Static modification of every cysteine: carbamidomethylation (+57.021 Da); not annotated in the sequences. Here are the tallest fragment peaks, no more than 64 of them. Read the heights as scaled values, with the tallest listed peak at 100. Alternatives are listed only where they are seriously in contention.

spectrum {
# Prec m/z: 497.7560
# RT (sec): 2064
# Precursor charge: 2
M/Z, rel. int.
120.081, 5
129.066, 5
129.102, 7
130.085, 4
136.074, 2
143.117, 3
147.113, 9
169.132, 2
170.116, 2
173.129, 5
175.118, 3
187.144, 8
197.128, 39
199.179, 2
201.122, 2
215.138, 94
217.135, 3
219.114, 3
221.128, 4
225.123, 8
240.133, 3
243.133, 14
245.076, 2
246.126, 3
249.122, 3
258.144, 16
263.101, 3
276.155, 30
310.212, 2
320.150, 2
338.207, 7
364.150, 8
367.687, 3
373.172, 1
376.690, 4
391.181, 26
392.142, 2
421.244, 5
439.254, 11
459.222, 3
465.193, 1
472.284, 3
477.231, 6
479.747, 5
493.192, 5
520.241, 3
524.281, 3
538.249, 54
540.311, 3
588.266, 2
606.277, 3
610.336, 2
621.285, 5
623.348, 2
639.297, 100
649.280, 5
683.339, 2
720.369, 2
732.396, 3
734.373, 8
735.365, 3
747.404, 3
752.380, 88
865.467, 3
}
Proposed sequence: EILTFDEK
How sure: 99%
Not ruled out: nothing close
Modified residues: none
Formula: C45H71N9O16
Monoisotopic mass: 993.5019 Da
Intensity explained: 80%
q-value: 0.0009
Observed mass: 993.497 Da
Explained peaks: 639.297 = y5; 215.138 = a2; 752.380 = y6; 538.249 = y4; 276.155 = y2; 391.181 = y3; 258.144 = y2-H2O; 243.133 = b2; 439.254 = b4-H2O; 147.113 = y1; 364.150 = int TFD; 225.123 = b2-H2O; 734.373 = y6-H2O; 129.102 = y1-H2O; 338.207 = b3-H2O; 477.231 = int LTFD; 120.081 = F immonium; 621.285 = y5-H2O; 493.192 = int TFDE; 221.128 = int TF-CO; 376.690 = y6++; 130.085 = y1-NH3; 263.101 = int FD; 249.122 = int TF; 367.687 = y6-H2O++; 865.467 = y7; 520.241 = y4-H2O; 392.142 = int FDE; 245.076 = int DE; 320.150 = y5++; 373.172 = y3-H2O

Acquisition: The peptides come from proteins digested with trypsin. Run on LTQ Orbitrap Elite, fragmented with HCD.